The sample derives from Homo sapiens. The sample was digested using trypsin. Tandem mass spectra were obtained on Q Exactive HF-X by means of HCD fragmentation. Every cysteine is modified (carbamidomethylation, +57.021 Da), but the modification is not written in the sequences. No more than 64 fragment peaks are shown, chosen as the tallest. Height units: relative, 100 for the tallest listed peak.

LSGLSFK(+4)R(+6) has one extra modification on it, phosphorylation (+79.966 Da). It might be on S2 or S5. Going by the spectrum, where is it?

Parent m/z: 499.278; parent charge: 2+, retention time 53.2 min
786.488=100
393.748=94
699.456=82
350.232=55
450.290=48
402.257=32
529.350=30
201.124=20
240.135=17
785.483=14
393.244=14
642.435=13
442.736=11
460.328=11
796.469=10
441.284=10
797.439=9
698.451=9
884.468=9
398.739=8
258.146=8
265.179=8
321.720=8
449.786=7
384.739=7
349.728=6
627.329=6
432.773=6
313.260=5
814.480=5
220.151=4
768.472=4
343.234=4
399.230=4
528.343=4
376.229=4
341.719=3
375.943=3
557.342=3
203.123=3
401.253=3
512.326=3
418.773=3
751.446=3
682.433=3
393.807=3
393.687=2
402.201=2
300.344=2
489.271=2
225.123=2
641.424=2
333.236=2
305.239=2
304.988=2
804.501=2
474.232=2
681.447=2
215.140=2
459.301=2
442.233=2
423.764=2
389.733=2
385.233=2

Placement on S5 fits b2 at 201.124, b3 at 258.146 and y6 at 797.439; placement on S2 does not. S5 is the modified position, so the peptide reads LSGLS(ph)FK(+4)R(+6).

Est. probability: 0.99
Fragment annotation: 313.26: y2, 460.33: y3, 627.33: y4, 797.44: y6, 884.47: y7, 442.74: y7²⁺, 201.12: b2, 258.15: b3, 529.35: y4-H3PO4, 265.18: y4-H3PO4²⁺, 642.44: y5-H3PO4, 321.72: y5-H3PO4²⁺, 699.46: y6-H3PO4, 350.23: y6-H3PO4²⁺, 786.49: y7-H3PO4, 393.75: y7-H3PO4²⁺, 240.14: b3-H2O, 450.29: p-H3PO4²⁺